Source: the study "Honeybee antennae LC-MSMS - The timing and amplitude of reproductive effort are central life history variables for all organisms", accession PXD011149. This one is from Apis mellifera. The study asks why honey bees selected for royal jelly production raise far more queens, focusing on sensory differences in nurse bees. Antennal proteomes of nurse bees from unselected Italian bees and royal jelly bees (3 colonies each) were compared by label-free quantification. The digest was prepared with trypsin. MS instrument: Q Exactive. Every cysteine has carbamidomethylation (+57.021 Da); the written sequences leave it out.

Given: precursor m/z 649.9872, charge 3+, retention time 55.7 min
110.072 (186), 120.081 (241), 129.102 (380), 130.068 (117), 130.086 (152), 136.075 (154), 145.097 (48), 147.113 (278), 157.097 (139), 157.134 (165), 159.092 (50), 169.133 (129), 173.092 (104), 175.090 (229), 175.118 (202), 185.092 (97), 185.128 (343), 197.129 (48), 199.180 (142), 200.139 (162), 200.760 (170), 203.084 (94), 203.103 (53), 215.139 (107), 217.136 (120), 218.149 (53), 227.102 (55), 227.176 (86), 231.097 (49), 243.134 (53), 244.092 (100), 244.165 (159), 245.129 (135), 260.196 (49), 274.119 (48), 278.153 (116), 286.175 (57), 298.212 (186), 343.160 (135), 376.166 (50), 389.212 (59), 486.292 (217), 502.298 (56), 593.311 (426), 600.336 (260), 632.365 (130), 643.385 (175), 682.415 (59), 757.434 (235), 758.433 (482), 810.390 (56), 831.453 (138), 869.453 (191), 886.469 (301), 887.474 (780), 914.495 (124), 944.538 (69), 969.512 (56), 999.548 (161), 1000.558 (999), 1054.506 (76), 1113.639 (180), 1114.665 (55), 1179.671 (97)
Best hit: MATELYTHATHVPFMAK [probable]
Theoretical neutral mass: 1946.9383 Da
Error: +0.8 ppm
Protein: Microtubule-associated protein futsch isoform X1 (LOC409051, A0A7M7L2Y3)
Taxon: Apis mellifera
Measured neutral mass: 1946.940 Da
Residues the ladder does not order: M1-A2, T3-V12, P13-M15
Ion assignments: 147.113 y1 | 218.149 y2 | 593.311 y5 | 203.084 b2 | 129.102 y1-H2O | 130.086 y1-NH3 | 200.139 y2-H2O | 175.090 a2 | 110.072 immonium H | 120.081 immonium F | 136.075 immonium Y
Probably co-isolated: TALAIDTIINQK, charge 2, m/z 650.88; its peaks: 173.092 b2 | 286.175 b3 | 389.212 y3 | 502.298 y4 | 831.453 y7 | 944.538 y8